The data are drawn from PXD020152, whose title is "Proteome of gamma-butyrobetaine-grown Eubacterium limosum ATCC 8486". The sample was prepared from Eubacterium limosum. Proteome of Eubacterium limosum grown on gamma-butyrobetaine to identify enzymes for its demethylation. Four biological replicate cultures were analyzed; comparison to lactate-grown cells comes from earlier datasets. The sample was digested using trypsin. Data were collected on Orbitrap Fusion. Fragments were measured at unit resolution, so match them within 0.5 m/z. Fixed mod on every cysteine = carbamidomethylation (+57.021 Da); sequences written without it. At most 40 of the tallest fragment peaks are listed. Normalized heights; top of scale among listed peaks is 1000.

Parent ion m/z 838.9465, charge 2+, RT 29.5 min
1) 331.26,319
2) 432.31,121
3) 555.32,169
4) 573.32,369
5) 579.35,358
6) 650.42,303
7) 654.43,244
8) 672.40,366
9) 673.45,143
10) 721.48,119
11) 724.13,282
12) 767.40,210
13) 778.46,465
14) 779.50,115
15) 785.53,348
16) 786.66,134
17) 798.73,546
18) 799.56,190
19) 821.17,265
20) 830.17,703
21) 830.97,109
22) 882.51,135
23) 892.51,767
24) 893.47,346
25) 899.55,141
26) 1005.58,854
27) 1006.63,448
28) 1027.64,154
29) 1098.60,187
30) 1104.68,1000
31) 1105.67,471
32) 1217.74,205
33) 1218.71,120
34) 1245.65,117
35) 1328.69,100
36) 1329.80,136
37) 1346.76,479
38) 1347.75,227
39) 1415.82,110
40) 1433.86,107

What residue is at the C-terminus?
It is lysine (K).

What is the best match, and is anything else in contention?
TETQIVINGAAFTSPK (99%)

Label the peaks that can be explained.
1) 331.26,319 [y3]
2) 432.31,121 [y4]
3) 555.32,169 [b5-18]
4) 573.32,369 [b5]
5) 579.35,358 [y5]
6) 650.42,303 [y6]
7) 654.43,244 [b6-18]
8) 672.40,366 [b6]
9) 673.45,143 [unassigned]
10) 721.48,119 [y7]
11) 724.13,282 [y14^2]
12) 767.40,210 [b7-18]
13) 778.46,465 [y8]
14) 779.50,115 [y8 isotope]
15) 785.53,348 [b7]
16) 786.66,134 [b7 isotope]
17) 798.73,546 [unassigned]
18) 799.56,190 [unassigned]
19) 821.17,265 [unassigned]
20) 830.17,703 [parent-18^2]
21) 830.97,109 [unassigned]
22) 882.51,135 [b8-17]
23) 892.51,767 [y9]
24) 893.47,346 [y9 isotope]
25) 899.55,141 [b8]
26) 1005.58,854 [y10]
27) 1006.63,448 [y10 isotope]
28) 1027.64,154 [b10]
29) 1098.60,187 [b11]
30) 1104.68,1000 [y11]
31) 1105.67,471 [y11 isotope]
32) 1217.74,205 [y12]
33) 1218.71,120 [y12 isotope]
34) 1245.65,117 [b12]
35) 1328.69,100 [b13-18]
36) 1329.80,136 [b13-17]
37) 1346.76,479 [b13]
38) 1347.75,227 [b13 isotope]
39) 1415.82,110 [b14-18]
40) 1433.86,107 [b14]